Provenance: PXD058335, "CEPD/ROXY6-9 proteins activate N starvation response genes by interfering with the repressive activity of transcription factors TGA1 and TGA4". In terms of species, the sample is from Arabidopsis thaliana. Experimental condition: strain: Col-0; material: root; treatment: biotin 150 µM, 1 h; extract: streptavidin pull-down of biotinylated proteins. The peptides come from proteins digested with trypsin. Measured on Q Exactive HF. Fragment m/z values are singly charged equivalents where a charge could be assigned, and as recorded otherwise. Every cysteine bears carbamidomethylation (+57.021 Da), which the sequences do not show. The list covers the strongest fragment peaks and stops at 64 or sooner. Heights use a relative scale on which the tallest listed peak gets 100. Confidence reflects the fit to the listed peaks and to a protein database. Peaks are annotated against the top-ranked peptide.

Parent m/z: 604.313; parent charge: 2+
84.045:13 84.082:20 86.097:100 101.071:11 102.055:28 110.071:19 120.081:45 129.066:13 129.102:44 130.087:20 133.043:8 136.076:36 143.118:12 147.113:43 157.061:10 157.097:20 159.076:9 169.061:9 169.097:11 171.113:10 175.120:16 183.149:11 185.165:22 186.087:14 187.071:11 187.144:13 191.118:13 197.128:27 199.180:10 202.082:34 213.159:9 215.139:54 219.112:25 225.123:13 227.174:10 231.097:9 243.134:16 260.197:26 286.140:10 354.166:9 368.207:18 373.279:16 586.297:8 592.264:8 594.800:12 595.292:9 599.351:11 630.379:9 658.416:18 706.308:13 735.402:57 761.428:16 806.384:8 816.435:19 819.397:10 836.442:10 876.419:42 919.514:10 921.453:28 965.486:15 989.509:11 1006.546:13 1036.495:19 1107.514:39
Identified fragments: 86.097 (Imm-L/I); 120.081 (Imm-F); 129.102 (y1-18); 147.113 (y1); 202.082 (b2); 260.197 (y2); 84.082 (Imm-K-17); 130.087 (y1-17); 658.416 (y6); 373.279 (y3); 1006.546 (y9); 286.140 (internal N(deam)AV); 919.514 (y8)
First choice: SNSNFN(deam)AVILK
Probability correct: 80%
Other contenders: EIETPAFSVSK [5%]
Another sequence also explains some of the peaks.
Neutral mass: 1206.611 Da